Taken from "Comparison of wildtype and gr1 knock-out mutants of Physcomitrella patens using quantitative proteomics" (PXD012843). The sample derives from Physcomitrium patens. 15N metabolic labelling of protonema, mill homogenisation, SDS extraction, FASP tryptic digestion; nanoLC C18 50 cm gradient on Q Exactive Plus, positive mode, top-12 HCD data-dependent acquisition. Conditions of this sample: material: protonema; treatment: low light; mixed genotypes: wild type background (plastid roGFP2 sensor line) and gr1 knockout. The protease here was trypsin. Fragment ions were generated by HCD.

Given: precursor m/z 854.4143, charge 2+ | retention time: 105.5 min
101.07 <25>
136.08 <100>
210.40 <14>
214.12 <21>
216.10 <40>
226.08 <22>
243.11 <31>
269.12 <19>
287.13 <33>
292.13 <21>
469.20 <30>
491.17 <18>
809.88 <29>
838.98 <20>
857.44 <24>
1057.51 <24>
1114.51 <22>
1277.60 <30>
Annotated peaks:
b3	216.10
b4	287.13
b9	857.44
b11	1057.51
b13	1277.60
b16 2+	809.88
b4-H2O	269.12
b6-H2O	469.20
internal-NV	214.12
internal-QN	243.11
internal-YQ	292.13
Imm-Q	101.07
Imm-Y	136.08
What it could be:
* SGAAAEKLEEAGYQNVA	highly likely, 90%
Molecular formula: C72H114N20O28
Monoisotopic mass: 1706.8111 Da
Share of listed intensity explained: 82%
Bond coverage: 6 of 16
Protein: Rhodanese domain-containing protein (LOC112288082, A0A2K1JYR4)
Observed mass: 1706.814 Da
Specificity: one end was not made by the enzyme
Residues whose order the peaks leave open: S1-A3, A5-E9, E10-A11, G12-Y13, Q14-V16